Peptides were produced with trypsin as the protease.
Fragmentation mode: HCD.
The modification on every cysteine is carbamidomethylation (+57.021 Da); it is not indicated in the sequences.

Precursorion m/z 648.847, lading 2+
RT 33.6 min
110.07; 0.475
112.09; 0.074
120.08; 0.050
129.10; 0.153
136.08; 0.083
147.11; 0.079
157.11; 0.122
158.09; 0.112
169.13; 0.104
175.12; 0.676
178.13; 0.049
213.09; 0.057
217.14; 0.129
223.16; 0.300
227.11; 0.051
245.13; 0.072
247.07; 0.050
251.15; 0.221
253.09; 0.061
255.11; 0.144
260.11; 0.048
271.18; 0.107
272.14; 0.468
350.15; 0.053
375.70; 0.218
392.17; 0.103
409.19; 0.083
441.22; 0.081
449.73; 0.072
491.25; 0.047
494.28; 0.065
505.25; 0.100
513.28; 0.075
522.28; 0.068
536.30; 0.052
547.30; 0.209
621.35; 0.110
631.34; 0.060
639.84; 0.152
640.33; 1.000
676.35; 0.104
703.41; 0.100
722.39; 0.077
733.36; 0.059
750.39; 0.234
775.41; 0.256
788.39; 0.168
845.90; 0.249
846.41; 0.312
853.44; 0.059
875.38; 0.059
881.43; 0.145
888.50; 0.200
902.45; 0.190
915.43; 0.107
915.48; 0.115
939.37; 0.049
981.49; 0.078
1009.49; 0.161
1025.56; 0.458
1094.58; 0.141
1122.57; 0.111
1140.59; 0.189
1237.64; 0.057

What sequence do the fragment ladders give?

The precursor is at m/z 648.847, its charge is 2+, and its neutral mass is 1295.679 Da.

The y series goes from the C-terminus, and its starting value is water plus a proton (19.018):
y1 175.12: +156.10 = R
y? 547.30: +372.18 = an open gap
y? 676.35: +129.05 = E
y? 775.41: +99.06 = V
y? 888.50: +113.09 = L/I
y? 1025.56: +137.06 = H
y? 1140.59: +115.03 = D
Spacing between the final y ion and MH+: 156.10 = R

Take a proton (1.007) as the start and read the b series from the N-terminus:
b2 272.14: +271.13 = a gap, perhaps D + R
b3 409.19: +137.05 = H
b4 522.28: +113.09 = L/I
b5 621.35: +99.07 = V
b6 750.39: +129.04 = E
b7 881.43: +131.04 = M
b8 1009.49: +128.06 = Q
b9 1122.57: +113.08 = L/I
The last b ion falls 156.11 short of MH+ minus water, which corresponds to R

It matches RDHIVEMQLR, which is 1295.677 Da by calculation. Note that the steps do not separate L from I.

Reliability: very strong
Assignments:
- 110.07: imm H
- 112.09: imm R-NH3
- 157.11: y1-H2O
- 158.09: y1-NH3
- 175.12: y1
- 223.16: int(HI-CO)
- 251.15: int(HI)
- 253.09: int(DH)
- 255.11: b2-NH3
- 260.11: int(MQ)
- 271.18: y2-NH3
- 272.14: b2
- 375.70: b6(2+)
- 392.17: b3-NH3
- 409.19: b3
- 441.22: b7(2+)
- 494.28: a4
- 505.25: b8(2+)
- 513.28: y8(2+)
- 522.28: b4
- 547.30: y4
- 621.35: b5
- 639.84: precursor-H2O(2+)
- 640.33: precursor-NH3(2+)
- 676.35: y5
- 722.39: a6
- 733.36: b6-NH3
- 750.39: b6
- 775.41: y6
- 853.44: a7
- 881.43: b7
- 888.50: y7
- 981.49: a8
- 1009.49: b8
- 1025.56: y8
- 1094.58: a9
- 1122.57: b9
- 1140.59: y9